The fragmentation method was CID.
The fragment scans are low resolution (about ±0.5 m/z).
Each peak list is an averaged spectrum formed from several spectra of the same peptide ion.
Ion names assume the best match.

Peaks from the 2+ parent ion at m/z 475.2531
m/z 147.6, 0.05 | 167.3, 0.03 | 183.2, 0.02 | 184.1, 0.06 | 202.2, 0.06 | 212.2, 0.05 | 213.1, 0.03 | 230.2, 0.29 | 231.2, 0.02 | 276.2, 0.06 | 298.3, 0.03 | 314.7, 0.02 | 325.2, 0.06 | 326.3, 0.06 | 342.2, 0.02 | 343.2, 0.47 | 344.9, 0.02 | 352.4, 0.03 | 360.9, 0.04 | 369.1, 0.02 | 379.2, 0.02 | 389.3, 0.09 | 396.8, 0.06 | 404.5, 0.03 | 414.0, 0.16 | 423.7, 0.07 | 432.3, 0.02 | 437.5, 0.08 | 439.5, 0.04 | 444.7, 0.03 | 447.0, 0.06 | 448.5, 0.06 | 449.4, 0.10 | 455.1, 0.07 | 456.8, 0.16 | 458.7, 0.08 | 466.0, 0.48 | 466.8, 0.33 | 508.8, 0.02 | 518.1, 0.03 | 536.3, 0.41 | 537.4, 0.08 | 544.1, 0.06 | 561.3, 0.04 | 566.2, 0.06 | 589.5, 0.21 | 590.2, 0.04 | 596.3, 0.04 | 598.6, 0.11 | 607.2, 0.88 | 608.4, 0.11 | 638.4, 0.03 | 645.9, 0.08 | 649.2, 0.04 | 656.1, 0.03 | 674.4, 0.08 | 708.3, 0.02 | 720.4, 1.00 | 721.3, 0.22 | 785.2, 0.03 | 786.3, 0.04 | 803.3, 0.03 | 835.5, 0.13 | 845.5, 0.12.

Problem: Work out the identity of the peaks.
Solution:
276.2	y2
389.3	y3
536.3	y4
607.2	y5
720.4	y6
835.5	y7
230.2	b2
343.2	b3
561.3	b5
674.4	b6
212.2	b2-H2O
325.2	b3-H2O
202.2	a2
466.0	p-H2O 2+
537.4	y4 M+1
721.3	y6 M+1

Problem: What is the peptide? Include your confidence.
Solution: NDLAFLEK (confidence 0.99)

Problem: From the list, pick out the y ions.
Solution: y2, y3, y4, y5, y6 and y7.